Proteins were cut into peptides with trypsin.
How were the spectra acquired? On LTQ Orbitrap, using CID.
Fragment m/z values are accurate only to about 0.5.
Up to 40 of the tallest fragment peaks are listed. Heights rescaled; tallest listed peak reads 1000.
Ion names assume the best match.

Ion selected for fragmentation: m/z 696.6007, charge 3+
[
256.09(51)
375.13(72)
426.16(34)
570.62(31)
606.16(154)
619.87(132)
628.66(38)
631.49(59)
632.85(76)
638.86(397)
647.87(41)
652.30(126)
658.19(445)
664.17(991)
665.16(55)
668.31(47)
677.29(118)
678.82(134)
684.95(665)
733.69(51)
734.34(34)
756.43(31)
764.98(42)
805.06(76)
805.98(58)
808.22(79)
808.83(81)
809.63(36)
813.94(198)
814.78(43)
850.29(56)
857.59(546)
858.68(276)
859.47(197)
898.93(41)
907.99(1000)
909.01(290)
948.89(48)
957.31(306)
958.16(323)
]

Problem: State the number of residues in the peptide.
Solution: It has 17 residues.

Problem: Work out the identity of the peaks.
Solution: y9++ 619.87, y10++ 677.29, y11++ 733.69, y12++ 813.94, y13++ 857.59, y14++ 907.99, y15+++ 638.86, b4+ 375.13, b8+ 850.29, y11-H3PO4++ 684.95, y12-H3PO4++ 764.98, y14-H2O++ 898.93, b3-H2O+ 256.09, b16++ or y15++ 957.31, prec-H3PO4+++ 664.17

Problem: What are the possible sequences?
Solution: SSVTSC(+57.02)LDS(+79.97)DS(+79.97)EDELKR (very strong, 99%)

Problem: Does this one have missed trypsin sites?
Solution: 1 skipped, after K16.

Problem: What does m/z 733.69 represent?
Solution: m/z 733.69 is labelled y11++, which refers to the last 11 residues (LDSDSEDELKR), charge 2+.